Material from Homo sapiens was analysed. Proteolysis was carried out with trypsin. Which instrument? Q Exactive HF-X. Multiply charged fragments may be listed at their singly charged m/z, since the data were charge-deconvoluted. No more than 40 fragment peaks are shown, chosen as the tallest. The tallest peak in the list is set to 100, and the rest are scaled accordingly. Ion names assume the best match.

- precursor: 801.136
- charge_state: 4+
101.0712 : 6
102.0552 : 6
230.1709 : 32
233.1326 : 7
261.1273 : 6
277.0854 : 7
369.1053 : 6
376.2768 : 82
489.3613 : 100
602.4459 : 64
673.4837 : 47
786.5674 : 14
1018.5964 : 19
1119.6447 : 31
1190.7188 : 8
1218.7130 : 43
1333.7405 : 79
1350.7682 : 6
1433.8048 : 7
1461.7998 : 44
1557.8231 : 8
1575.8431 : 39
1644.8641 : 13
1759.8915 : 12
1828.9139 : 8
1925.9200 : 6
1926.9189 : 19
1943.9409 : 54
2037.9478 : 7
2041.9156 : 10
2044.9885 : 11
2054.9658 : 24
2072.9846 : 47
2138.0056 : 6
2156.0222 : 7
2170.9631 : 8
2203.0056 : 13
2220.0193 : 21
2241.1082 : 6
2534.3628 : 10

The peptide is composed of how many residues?
Length: 21 residues.

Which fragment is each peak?
101.0712 → immonium Q
102.0552 → immonium E
230.1709 → cleaved tag
233.1326 → int. M[Oxidation]L-CO
261.1273 → int. M[Oxidation]L
277.0854 → int. EM[Oxidation]
376.2768 → y1
489.3613 → y2
602.4459 → y3
673.4837 → y4
786.5674 → y5
1018.5964 → b5
1119.6447 → b6
1190.7188 → a7
1218.7130 → b7
1333.7405 → b8
1433.8048 → a9
1461.7998 → b9
1557.8231 → b10-H2O
1575.8431 → b10
1644.8641 → b11-H3PO4
1759.8915 → b12-H3PO4
2041.9156 → b14-H3PO4
2170.9631 → b15-H3PO4

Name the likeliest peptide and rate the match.
[TMT6plex]-SK[TMT6plex]QSETVDQNS[Phospho]DS[Phospho]DEM[Oxidation]LAILK[TMT6plex]
Confidence in the match: confident, 99%

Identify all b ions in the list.
b5, b6, b7, b8, b9 and b10.

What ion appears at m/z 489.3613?
That's y2 at m/z 489.3613, in other words the last 2 residues (LK), charge 1+.